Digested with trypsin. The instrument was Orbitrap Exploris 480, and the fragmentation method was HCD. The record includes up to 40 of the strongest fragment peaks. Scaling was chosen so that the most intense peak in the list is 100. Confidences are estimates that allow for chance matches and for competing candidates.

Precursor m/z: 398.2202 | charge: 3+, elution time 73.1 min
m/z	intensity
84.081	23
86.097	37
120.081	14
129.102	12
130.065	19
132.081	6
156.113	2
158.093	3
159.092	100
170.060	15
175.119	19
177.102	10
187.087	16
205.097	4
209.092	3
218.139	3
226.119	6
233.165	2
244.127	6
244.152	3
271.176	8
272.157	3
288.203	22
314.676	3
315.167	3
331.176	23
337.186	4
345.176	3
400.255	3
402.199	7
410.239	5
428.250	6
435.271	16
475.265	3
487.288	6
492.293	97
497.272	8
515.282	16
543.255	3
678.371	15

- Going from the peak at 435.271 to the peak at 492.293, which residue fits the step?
  The gap amounts to 57.022; the matching residue is glycine (G) at residue mass 57.021.

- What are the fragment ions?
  {"y1 +R": 175.119, "y2 +I": 288.203, "y3 +F": 435.271, "y3++": 218.139, "y4 +G": 492.293, "y5 +W": 678.371, "y8++ +TGL": 475.265, "b2 +DK": 244.127, "b3 +T": 345.176, "b4 +G": 402.199, "b5 +L": 515.282, "y1-NH3": 158.093, "y2-NH3": 271.176, "y5-NH3++": 331.176, "b2-H2O": 226.119, "b5-H2O": 497.272, "a5": 487.288, "int. GF-CO": 177.102, "int. GF": 205.097, "int. KTGL": 400.255, "imm K-NH3": 84.081, "imm L/I": 86.097, "imm F": 120.081, "imm W": 159.092}

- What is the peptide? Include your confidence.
  DKTGLWGFIR (confident, 99%)

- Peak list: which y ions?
  y1, y2, y3, y4, y5 and y8.

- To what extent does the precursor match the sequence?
  Since the calculated m/z is 398.2206, the error works out to -1.1 ppm.